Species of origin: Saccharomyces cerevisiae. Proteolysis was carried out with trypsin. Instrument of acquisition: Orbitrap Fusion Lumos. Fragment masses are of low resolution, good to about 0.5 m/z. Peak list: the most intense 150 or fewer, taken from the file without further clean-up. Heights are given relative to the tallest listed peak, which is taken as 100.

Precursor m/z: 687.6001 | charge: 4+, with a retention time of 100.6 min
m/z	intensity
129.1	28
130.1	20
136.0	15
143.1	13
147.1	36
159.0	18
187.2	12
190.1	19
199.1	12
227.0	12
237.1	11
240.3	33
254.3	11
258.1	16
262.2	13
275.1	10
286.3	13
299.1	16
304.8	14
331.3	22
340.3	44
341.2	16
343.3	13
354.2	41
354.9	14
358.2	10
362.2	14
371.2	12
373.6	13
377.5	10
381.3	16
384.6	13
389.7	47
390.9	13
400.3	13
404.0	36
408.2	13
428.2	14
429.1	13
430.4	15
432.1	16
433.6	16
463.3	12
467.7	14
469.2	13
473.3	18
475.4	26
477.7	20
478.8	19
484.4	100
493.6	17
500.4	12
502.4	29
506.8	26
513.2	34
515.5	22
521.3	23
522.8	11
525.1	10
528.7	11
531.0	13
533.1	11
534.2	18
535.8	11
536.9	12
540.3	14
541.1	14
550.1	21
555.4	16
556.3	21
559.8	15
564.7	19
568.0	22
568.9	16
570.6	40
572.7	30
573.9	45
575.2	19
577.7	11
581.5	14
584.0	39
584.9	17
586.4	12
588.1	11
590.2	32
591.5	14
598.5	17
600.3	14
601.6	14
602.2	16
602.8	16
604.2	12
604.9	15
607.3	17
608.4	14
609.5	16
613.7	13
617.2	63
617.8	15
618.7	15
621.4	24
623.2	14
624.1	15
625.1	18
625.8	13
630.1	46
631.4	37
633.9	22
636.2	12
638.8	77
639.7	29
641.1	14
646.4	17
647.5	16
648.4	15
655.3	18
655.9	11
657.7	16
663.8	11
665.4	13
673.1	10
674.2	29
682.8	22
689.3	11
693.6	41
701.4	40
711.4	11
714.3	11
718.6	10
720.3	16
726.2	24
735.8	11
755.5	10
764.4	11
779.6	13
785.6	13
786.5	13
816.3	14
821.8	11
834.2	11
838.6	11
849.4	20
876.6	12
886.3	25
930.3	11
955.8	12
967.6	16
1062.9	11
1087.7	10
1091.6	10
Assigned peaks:
147.1: y1
275.1: y2
354.2: b5^2+
404.0: b6^2+
484.4: y8^2+
570.6: b9^2+
590.2: b4-H2O
693.6: b18-H3PO4^3+
701.4: y6
838.6: y7
967.6: y8
Potential peptides: {"RRS(+79.97)QVVFADSTPENIEHEIIAQK": "very strong"}
Modifications: phosphorylation on S3; Intensity explained: 14%; Neutral mass: 2746.371 Da